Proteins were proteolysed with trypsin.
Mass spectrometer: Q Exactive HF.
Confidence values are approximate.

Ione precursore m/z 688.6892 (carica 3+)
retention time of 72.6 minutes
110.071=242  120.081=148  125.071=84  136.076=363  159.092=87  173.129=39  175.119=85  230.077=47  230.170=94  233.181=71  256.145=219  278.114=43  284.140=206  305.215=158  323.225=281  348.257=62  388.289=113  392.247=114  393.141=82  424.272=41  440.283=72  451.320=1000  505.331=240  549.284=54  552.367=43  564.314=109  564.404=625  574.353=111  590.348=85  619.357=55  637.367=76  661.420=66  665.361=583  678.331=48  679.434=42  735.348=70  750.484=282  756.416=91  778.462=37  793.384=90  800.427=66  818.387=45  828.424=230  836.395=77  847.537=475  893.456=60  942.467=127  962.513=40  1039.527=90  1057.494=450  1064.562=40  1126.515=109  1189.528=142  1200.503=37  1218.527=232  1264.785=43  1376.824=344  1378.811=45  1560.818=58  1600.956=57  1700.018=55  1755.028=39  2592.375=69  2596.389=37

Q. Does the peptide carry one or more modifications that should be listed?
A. Yes, record a TMTpro tag on the N-terminus, carbamidomethylation on C3, carbamidomethylation on C7 and a TMTpro tag on K11.

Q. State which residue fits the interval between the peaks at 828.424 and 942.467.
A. They sit 114.043 apart, and that matches asparagine (N) (residue mass 114.043).

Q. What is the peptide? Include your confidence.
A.
  [TMTpro]-SLC[Carbamidomethyl]YNDC[Carbamidomethyl]PWIK[TMTpro] - 99%

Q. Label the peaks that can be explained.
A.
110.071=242[?]  120.081=148[?]  125.071=84[?]  136.076=363[Y immonium]  159.092=87[W immonium]  173.129=39[?]  175.119=85[?]  230.077=47[internal ND]  230.170=94[?]  233.181=71[?]  256.145=219[internal PW-CO]  278.114=43[internal YN]  284.140=206[internal PW]  305.215=158[tag ion]  323.225=281[?]  348.257=62[?]  388.289=113[?]  392.247=114[b1]  393.141=82[internal YND]  424.272=41[y4++]  440.283=72[?]  451.320=1000[y1]  505.331=240[b2]  549.284=54[?]  552.367=43[?]  564.314=109[?]  564.404=625[y2]  574.353=111[?]  590.348=85[?]  619.357=55[?]  637.367=76[a3]  661.420=66[?]  665.361=583[b3]  678.331=48[?]  679.434=42[?]  735.348=70[?]  750.484=282[y3]  756.416=91[?]  778.462=37[?]  793.384=90[?]  800.427=66[a4]  818.387=45[?]  828.424=230[b4]  836.395=77[?]  847.537=475[y4]  893.456=60[?]  942.467=127[b5]  962.513=40[?]  1039.527=90[?]  1057.494=450[b6]  1064.562=40[?]  1126.515=109[?]  1189.528=142[?]  1200.503=37[b7-NH3]  1218.527=232[?]  1264.785=43[?]  1376.824=344[?]  1378.811=45[?]  1560.818=58[?]  1600.956=57[?]  1700.018=55[?]  1755.028=39[?]  2592.375=69[?]  2596.389=37[?]

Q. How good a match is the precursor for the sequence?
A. Calc. m/z 688.6895, error -0.4 ppm.